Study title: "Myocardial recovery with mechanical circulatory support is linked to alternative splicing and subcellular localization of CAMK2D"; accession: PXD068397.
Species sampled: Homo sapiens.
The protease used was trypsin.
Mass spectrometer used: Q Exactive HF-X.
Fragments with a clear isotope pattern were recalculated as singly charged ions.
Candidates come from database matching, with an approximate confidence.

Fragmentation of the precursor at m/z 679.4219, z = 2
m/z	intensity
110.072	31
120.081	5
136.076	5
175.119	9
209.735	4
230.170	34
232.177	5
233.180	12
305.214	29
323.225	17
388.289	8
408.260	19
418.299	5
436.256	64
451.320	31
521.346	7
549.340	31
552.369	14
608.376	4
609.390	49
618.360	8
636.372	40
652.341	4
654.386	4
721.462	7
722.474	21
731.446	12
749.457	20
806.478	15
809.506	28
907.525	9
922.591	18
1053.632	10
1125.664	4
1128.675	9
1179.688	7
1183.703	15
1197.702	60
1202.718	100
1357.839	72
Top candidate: (tmtpro)-MLSLGTK(tmtpro)
Chance of being right: 60%
Competing matches: (tmtpro)-MLSGLTK(tmtpro) - 5%; (tmtpro)-MISGITK(tmtpro) - 5%; something else - 30%
Measured neutral mass: 1356.829 Da
Assigned peaks (first sequence): 305.214 cleaved tag, 408.260 a1, 436.256 b1, 451.320 y1, 521.346 a2, 549.340 b2, 552.369 y2, 608.376 a3, 609.390 y3, 618.360 b3-H2O, 636.372 b3, 721.462 a4, 722.474 y4, 731.446 b4-H2O, 749.457 b4, 806.478 b5, 809.506 y5, 907.525 b6, 922.591 y6, 1357.839 parent